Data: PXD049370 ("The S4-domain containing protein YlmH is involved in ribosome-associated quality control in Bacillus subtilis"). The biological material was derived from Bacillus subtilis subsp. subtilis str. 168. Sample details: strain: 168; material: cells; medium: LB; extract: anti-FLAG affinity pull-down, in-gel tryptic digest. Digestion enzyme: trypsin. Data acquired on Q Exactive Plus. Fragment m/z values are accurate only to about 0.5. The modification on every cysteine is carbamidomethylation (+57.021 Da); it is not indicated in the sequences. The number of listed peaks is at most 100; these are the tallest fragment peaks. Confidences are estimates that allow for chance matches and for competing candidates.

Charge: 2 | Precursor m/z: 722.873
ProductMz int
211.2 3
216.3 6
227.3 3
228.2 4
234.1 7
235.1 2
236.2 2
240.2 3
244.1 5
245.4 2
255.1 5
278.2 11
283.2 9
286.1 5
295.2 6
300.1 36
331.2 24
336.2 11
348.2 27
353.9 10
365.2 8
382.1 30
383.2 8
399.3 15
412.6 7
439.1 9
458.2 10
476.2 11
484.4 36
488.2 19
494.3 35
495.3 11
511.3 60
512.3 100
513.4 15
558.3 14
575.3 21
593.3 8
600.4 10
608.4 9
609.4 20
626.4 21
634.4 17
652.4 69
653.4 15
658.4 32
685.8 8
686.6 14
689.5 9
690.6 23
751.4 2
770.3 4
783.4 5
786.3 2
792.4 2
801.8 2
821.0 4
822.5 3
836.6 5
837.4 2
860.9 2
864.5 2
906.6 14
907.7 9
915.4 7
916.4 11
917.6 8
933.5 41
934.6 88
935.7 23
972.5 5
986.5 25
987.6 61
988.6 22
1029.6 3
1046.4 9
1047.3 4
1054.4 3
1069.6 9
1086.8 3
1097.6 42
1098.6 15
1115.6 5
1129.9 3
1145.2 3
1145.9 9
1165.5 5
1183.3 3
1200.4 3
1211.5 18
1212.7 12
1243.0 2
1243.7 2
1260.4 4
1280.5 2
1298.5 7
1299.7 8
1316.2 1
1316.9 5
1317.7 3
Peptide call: (fo)-RDVLPDPIYNSK 85%
Bond coverage: 7 of 11 | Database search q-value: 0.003 | Protein's organism: Bacillus subtilis | Order not fixed by the main ion series: R1-D2, D6-I8, S11-K12
Marked peaks:
mz,ion
216.3,y2-18
234.1,y2
283.2,b2-17
300.1,b2
331.2,y3-17
348.2,y3
399.3,b3
484.4,a4
494.3,b4-18
511.3,y4
512.3,b4
513.4,b4 isotope
609.4,b5
836.6,y7
837.4,y7 isotope
916.4,y8-17 or b8-18
933.5,y8
934.6,b8
935.7,b8 isotope
1029.6,y9-17
1069.6,a9
1097.6,b9
1098.6,b9 isotope
1211.5,b10
1243.7,y11-17